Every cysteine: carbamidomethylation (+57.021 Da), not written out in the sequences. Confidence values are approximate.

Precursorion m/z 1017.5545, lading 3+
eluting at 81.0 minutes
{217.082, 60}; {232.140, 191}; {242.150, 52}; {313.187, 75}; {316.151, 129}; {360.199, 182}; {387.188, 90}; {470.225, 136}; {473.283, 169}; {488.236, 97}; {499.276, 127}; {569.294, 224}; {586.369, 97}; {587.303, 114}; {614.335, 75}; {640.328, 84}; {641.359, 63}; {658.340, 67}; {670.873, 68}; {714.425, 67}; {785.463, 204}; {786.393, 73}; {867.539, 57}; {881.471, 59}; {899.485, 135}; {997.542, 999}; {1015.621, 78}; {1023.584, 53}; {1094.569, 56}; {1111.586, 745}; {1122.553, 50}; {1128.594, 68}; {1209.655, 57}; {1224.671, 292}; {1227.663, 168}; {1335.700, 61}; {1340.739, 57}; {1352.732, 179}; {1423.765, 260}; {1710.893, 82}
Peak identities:
- y2 +GR, 232.140
- y3 +Q, 360.199
- y4 +I, 473.283
- y5 +I, 586.369
- y6 +Q, 714.425
- y7 +A, 785.463
- y9 +PD, 997.542
- y9 2+, 499.276
- y10 +N, 1111.586
- y11 +L, 1224.671
- y12 +Q, 1352.732
- y13 +A, 1423.765
- b2 +TD, 217.082
- b3 +V, 316.151
- b4 +A, 387.188
- b5 +T, 488.236
- b6 +V, 587.303
- b7 +A, 658.340
- b8 +Q, 786.393
- b9 +I, 899.485
- b11 +TQ, 1128.594
- b12 +V, 1227.663
- b13 +L, 1340.739
- y10-NH3, 1094.569
- y12-NH3, 1335.700
- b5-H2O, 470.225
- b6-H2O, 569.294
- b7-H2O, 640.328
- b9-H2O, 881.471
- b12-H2O, 1209.655
- internal-QI, 242.150
- internal-AQI, 313.187
Proposed peptides:
  TDVATVAQITQVLSSIAQLNPDAQIIQGR, 0.99
Modified residues: none | Calculated mass: 3049.6408 Da | Explained intensity: 91% | Bonds covered: 22 of 28 | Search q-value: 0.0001 | Protein: Sll0572 protein (sll0572, P74734) | Observed mass: 3049.642 Da | Order taken from the database: T1-D2, T10-Q11, S14-I16, P21-D22, G28-R29

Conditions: The biological material was derived from Synechocystis sp. PCC 6803 substr. GT-I. Proteins were subjected to digestion with trypsin. Fragmentation was carried out by HCD, with Q Exactive HF as the instrument.